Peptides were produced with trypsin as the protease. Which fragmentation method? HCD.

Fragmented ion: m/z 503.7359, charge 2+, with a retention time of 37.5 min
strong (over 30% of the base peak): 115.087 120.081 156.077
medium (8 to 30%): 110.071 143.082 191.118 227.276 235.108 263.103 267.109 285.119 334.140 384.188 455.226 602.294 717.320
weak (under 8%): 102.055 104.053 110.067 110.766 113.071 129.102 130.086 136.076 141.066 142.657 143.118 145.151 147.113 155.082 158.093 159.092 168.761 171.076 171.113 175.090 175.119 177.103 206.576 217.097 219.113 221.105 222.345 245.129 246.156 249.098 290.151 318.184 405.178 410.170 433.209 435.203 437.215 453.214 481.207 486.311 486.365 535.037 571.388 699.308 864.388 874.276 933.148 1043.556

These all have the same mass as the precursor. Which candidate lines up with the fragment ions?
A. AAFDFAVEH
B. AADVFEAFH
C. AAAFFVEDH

Answer: A

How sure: almost certain, 99%
Assigned peaks: 102.055 -> Imm-E; 110.071 -> Imm-H; 115.087 -> a2; 120.081 -> Imm-F; 143.082 -> b2; 143.118 -> AV-28 internal; 156.077 -> y1; 171.113 -> AV internal; 219.113 -> y4-18^2; 235.108 -> FD-28 internal; 263.103 -> FD internal; 267.109 -> y2-18; 285.119 -> y2; 290.151 -> b3; 318.184 -> FAV internal; 334.140 -> AFD internal; 384.188 -> y3; 405.178 -> b4; 410.170 -> FDF internal; 433.209 -> DFAV internal; 437.215 -> y4-18; 455.226 -> y4; 481.207 -> AFDF internal; 602.294 -> y5; 699.308 -> y6-18; 717.320 -> y6; 864.388 -> y7